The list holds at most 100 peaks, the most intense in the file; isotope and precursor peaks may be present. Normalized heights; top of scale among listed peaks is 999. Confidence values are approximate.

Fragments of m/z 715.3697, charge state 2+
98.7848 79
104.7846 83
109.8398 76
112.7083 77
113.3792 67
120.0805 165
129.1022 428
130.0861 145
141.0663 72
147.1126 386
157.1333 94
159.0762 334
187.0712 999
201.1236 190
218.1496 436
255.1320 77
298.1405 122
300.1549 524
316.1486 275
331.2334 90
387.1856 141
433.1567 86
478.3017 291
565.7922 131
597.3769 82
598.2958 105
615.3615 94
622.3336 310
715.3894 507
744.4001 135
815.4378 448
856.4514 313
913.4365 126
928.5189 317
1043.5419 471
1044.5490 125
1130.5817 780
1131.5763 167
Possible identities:
- DALSDLAEHFLAK [0.99]
PTMs: none
Precursor error: -0.0 ppm
Explained intensity: 80%
Bonds covered: 11 of 12
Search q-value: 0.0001
Measured neutral mass: 1428.725 Da
Matched peaks: 187.0712 b2, 1130.5817 y10, 300.1549 b3, 1043.5419 y9, 815.4378 y7, 218.1496 y2, 129.1022 y1-H2O, 147.1126 y1, 159.0762 a2, 928.5189 y8, 622.3336 y11++, 478.3017 y4, 316.1486 internal-LSD, 201.1236 y2-NH3, 1131.5763 y10 M+1, 120.0805 immonium F, 130.0861 y1-NH3, 387.1856 b4, 744.4001 y6, 565.7922 y10++, 1044.5490 y9 M+1, 298.1405 internal-LSD-H2O, 615.3615 y5, 331.2334 y3

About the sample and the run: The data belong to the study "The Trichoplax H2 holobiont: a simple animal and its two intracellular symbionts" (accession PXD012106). Taxon: Trichoplax sp. H2. The peptides result from digestion with trypsin. Tandem mass spectra were obtained on Q Exactive by means of HCD fragmentation.